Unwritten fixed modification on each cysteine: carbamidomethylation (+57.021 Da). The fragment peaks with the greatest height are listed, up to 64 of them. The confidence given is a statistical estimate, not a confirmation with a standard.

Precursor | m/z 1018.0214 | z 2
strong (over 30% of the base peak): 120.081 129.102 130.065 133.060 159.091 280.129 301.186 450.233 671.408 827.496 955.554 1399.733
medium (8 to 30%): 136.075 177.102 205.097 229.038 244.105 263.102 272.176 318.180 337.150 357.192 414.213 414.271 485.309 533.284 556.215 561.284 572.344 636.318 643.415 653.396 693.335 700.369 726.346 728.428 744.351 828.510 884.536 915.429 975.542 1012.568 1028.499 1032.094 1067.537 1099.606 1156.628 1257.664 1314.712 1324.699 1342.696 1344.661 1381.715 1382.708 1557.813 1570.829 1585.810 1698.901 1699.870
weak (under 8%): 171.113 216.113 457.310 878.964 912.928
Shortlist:
- KLTAASVGVQGSGWGWLGFN - 99%
Chemical formula: C94H139N25O26 | Share of listed intensity explained: 73% | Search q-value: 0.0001 | Source protein: Superoxide dismutase [Mn], mitochondrial (SOD2, P04179) | Location: 134-153 | Protein's organism: Homo sapiens | Precursor neutral mass: 2034.028 Da
Labelled peaks:
  133.060 y1
  280.129 y2
  337.150 y3
  450.233 y4
  636.318 y5
  693.335 y6
  414.271 b4
  485.309 b5
  572.344 b6
  671.408 b7
  728.428 b8
  827.496 b9
  955.554 b10
  1012.568 b11
  1099.606 b12
  1156.628 b13
  1342.696 b14
  1399.733 b15
  700.369 b15^2
  1585.810 b16
  1698.901 b17
  263.102 y2-NH3
  653.396 b7-H2O
  1324.699 b14-H2O
  1381.715 b15-H2O
  1382.708 b15-NH3
  457.310 a5
  643.415 a7
  1314.712 a14
  1557.813 a16
  171.113 int(LG)
  177.102 int(GF-CO)
  205.097 int(GF)
  216.113 int(GW-CO)
  244.105 int(GW)
  318.180 int(LGF)
  357.192 int(GWL)
  414.213 int(GWLG)
  120.081 Imm-F
  159.091 Imm-W

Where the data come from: Taxonomy: Homo sapiens. Sample details: material: frontal cortex; clinical group: Alzheimer's disease. The digestion used Lys-N. Instrument: Orbitrap Eclipse, HCD.